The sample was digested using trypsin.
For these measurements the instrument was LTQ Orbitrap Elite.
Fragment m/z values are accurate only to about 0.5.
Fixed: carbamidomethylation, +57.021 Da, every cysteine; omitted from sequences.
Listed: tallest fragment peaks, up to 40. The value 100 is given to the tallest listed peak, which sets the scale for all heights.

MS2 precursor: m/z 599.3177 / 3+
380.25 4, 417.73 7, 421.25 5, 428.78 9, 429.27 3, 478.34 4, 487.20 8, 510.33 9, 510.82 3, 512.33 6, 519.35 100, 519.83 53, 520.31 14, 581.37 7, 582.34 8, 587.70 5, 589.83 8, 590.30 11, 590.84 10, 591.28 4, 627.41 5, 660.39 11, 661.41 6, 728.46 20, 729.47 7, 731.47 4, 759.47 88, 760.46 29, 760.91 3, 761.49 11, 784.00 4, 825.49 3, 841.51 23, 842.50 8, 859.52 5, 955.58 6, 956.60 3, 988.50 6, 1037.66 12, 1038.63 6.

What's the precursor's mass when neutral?
1794.931 Da, obtained as 3 × (m/z − 1.00728).

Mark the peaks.
421.25 [y7 2+]; 428.78 [b8 2+]; 478.34 [b9 2+]; 510.33 [y9-H2O 2+]; 512.33 [y4]; 519.35 [y9 2+]; 627.41 [y5]; 660.39 [b6]; 661.41 [b6 M+1]; 728.46 [y6]; 729.47 [y6 M+1]; 731.47 [a7]; 759.47 [b7]; 760.46 [b7 M+1]; 760.91 [b14 2+]; 825.49 [b15 2+]; 841.51 [y7]; 842.50 [y7 M+1]; 955.58 [b9]; 956.60 [b9 M+1]; 1037.66 [y9]; 1038.63 [y9 M+1]

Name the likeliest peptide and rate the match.
* VRSEMGVPVLTDVHEK - near certain